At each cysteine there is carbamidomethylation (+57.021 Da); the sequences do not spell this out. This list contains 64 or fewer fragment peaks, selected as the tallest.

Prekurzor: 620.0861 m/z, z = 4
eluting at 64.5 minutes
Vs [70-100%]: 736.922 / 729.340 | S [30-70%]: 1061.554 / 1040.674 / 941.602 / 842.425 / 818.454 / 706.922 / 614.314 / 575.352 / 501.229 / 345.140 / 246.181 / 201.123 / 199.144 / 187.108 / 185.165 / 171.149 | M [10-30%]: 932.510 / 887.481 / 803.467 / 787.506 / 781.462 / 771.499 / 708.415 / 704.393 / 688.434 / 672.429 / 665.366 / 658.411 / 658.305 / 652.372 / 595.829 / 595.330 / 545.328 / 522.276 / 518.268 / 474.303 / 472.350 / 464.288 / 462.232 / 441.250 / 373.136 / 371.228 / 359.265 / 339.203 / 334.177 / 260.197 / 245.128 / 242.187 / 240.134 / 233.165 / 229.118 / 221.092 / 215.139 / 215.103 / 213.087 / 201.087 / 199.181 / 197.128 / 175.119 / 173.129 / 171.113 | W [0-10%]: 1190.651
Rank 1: DLKDGEALYGLLKEEMAEILVK (0.99)
Modifications: none
Theoretical neutral mass: 2476.3135 Da
Share of listed intensity explained: 39%
Bonds covered: 14 of 21
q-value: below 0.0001
Organism: Aliivibrio salmonicida
Order not fixed by the main ion series: D1-L2, K3-E6, A17-E18, V21-K22
Assigned peaks: {"a2": 201.123, "b2": 229.118, "y2": 246.181, "int. LYG": 334.177, "b3-H2O": 339.203, "y3": 359.265, "int. LKE": 371.228, "int. DGEA": 373.136, "y4": 472.350, "y9-H2O²⁺": 522.276, "y10²⁺": 595.330, "y10²⁺ iso1": 595.829, "b6": 658.305, "y6": 672.429, "y12²⁺": 708.415, "b7": 729.340, "y13²⁺": 736.922, "y7": 803.467, "y14²⁺": 818.454, "b8": 842.425, "y8": 932.510, "y9": 1061.554}

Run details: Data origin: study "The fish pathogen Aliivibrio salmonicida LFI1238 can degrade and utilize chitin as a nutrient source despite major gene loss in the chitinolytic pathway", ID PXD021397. The sample comes from Aliivibrio salmonicida LFI1238. The sample: strain: LFI1238; medium: minimal medium with 1% beta-chitin as sole carbon source; time: mid-exponential phase. Cleavage enzyme: trypsin. Which instrument and fragmentation? Q Exactive and HCD.